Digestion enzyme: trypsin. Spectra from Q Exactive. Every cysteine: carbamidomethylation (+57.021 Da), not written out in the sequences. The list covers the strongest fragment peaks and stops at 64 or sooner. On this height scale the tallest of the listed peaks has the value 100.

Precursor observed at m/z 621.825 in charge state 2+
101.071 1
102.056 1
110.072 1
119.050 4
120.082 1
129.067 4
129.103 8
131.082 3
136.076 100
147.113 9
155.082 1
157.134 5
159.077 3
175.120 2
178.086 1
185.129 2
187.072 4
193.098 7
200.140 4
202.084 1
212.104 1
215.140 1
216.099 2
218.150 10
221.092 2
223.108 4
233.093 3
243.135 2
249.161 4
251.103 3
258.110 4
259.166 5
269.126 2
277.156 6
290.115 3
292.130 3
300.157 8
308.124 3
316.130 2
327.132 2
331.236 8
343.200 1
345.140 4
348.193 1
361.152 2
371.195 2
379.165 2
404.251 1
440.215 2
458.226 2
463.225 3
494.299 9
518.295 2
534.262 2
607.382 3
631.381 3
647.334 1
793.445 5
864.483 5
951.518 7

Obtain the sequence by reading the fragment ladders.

The precursor ion (m/z 621.825, charge 2+) has a neutral mass of 1241.635 Da.

Stepping through the y ions from the C-terminus, beginning from water plus a proton (19.018):
y1 147.113: +128.095 = K
y2 218.150: +71.037 = A
y3 331.236: +113.086 = L/I
y4 494.299: +163.063 = Y
y5 607.382: +113.083 = L/I
y(n) 793.445: +186.063 = perhaps W, or A + D, or E + G (order unknown)
y(n) 864.483: +71.038 = A
y(n) 951.518: +87.035 = S
Last y ion to MH+: 291.12 = perhaps Q + Y (order unknown)

b series, N-terminal residue first, counted from a proton (1.007):
b(n) 129.067: +128.060 = perhaps Q, or A + G (order unknown)
b(n) 292.130: +163.063 = Y
b(n) 379.165: +87.035 = S

From these steps alone: [128.060 Da]YSA[186.063 Da]LYLAK. Read L as L or I.

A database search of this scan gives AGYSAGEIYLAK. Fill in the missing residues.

Gap 128.060 -> AG (128.059)
Gap 186.063 -> GE (186.064)
The peptide's calculated mass is 1241.629 Da.

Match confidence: 0.99
Peak labels: 101.071 a2, 102.056 imm E, 129.067 b2, 129.103 y1-H2O, 131.082 internal-SA-CO, 136.076 imm Y, 147.113 y1, 157.134 internal-LA-CO, 159.077 internal-SA, 185.129 internal-LA, 187.072 internal-GE, 193.098 internal-GY-CO, 200.140 y2-H2O, 215.140 internal-EI-CO, 216.099 internal-SAG, 218.150 y2, 221.092 internal-GY, 223.108 internal-YS-CO, 233.093 internal-YS-H2O, 243.135 internal-EI, 249.161 internal-IY-CO, 251.103 internal-YS, 258.110 internal-AGE, 277.156 internal-IY, 290.115 internal-GYS-H2O, 292.130 b3, 300.157 internal-GEI, 308.124 internal-GYS, 331.236 y3, 345.140 internal-SAGE, 348.193 internal-YLA, 361.152 b4-H2O, 371.195 internal-AGEI, 379.165 b4, 494.299 y4, 607.382 y5, 793.445 y7, 864.483 y8, 951.518 y9